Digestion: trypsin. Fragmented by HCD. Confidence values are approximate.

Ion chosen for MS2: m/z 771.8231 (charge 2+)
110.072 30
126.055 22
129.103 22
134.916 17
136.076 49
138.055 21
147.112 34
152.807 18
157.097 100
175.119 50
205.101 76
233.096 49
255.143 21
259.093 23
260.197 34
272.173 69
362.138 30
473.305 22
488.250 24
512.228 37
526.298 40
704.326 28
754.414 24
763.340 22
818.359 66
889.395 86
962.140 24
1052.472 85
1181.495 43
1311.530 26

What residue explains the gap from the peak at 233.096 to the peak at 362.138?
The gap amounts to 129.042; the matching residue is glutamate (E) at residue mass 129.043.

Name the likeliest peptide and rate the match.
  TMEEYANSESEPR (0.99)

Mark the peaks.
136.08 (imm(Y)), 175.12 (y1), 205.10 (a2), 233.10 (b2), 255.14 (y2-17), 259.09 (int EE), 272.17 (y2), 362.14 (b3), 488.25 (y4), 704.33 (y6), 818.36 (y7), 889.40 (y8), 1052.47 (y9), 1181.50 (y10)

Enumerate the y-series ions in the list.
y1, y2, y4, y6, y7, y8, y9 and y10.

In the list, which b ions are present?
b2 and b3.

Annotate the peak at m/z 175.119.
Ion: y1. m/z: 175.119. Corresponds to the last residue (R), charge 1+.

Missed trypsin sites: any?
Missed sites: 0.